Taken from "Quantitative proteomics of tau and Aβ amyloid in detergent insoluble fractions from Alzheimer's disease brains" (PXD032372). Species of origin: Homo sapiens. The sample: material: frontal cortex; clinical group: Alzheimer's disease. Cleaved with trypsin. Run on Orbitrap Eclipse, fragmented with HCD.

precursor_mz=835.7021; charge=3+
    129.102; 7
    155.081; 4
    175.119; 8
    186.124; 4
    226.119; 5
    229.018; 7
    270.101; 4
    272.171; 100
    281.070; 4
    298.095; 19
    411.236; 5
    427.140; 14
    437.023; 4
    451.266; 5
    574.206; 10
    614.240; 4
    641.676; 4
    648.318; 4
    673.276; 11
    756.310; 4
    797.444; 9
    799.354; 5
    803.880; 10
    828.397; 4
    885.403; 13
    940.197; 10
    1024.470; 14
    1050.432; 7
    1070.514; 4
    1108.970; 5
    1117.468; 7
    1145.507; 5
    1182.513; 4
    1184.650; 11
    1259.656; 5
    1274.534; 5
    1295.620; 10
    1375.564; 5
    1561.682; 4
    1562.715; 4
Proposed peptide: C[+57.0215]HEFVTFEC[+57.0215]PGAGKGPQTDDPR (prob. 99%)
Molecular formula: C106H157N31O36S2; Calculated monoisotopic mass: 2504.0849 Da; Explained intensity: 64%; Bond coverage: 10 of 21; Protein match: Protein kinase C gamma type (PRKCG, P05129); Position in protein: 77-98; Observed mass: 2504.084 Da; Order taken from the database: C1-H2, T6-E8, P10-A12, G13-K14, G15-D20
Explained peaks:
175.119,y1
272.171,y2
885.403,y8
1070.514,y10
1295.620,y13
648.318,y13++
298.095,b2
427.140,b3
574.206,b4
673.276,b5
1050.432,b8
1117.468,b20++
756.310,b6-H2O
270.101,a2
155.081,PG internal
186.124,GK internal
226.119,PQ internal
411.236,KGPQ internal